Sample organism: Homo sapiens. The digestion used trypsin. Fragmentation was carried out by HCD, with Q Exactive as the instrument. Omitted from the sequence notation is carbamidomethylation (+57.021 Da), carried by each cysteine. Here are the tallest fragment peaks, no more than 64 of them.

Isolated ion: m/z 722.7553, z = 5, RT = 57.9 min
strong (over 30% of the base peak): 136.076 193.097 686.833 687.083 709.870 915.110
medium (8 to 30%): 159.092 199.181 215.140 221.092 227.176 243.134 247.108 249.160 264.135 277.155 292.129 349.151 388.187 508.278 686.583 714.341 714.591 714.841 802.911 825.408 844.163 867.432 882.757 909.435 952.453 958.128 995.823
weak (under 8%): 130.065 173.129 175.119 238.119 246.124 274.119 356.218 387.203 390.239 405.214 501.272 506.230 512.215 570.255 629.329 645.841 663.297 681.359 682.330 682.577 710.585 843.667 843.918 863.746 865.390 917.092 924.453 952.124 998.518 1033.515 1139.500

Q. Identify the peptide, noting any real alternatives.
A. GYQYLLEPGDFRHWNEWGAFQPQMQSLRR
Assignment confidence: 99%
Close rivals: n/a

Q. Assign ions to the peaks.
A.
m/z 136.076: Imm-Y
m/z 159.092: Imm-W
m/z 175.119: y(1)
m/z 193.097: a(2)
m/z 199.181: internal-LL-CO
m/z 215.140: internal-LE-CO
m/z 221.092: b(2)
m/z 227.176: internal-LL
m/z 243.134: internal-LE
m/z 249.160: internal-YL-CO
m/z 264.135: internal-YQ-CO
m/z 277.155: internal-YL
m/z 292.129: internal-YQ
m/z 349.151: b(3)
m/z 356.218: internal-LLE
m/z 390.239: internal-YLL
m/z 405.214: internal-QYL
m/z 508.278: y(8) 2+
m/z 512.215: b(4)
m/z 645.841: y(10) 2+
m/z 681.359: y(11) 2+
m/z 709.870: y(12) 2+
m/z 802.911: y(13) 2+
m/z 825.408: y(19) 3+
m/z 863.746: y(20) 3+
m/z 867.432: b(7)
m/z 882.757: y(21) 3+
m/z 915.110: y(22) 3+
m/z 924.453: y(15) 2+
m/z 958.128: y(23) 3+
m/z 995.823: y(24) 3+
m/z 998.518: y(8)-NH3
m/z 1033.515: y(25) 3+

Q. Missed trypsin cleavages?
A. Count: 2. Location: after R12 and R28.

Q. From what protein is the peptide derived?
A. Beta-crystallin B1 (CRYBB1, P53674), residues 203 to 231.

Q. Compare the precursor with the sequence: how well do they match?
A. Against the calculated m/z of 722.7505, the error is +6.7 ppm.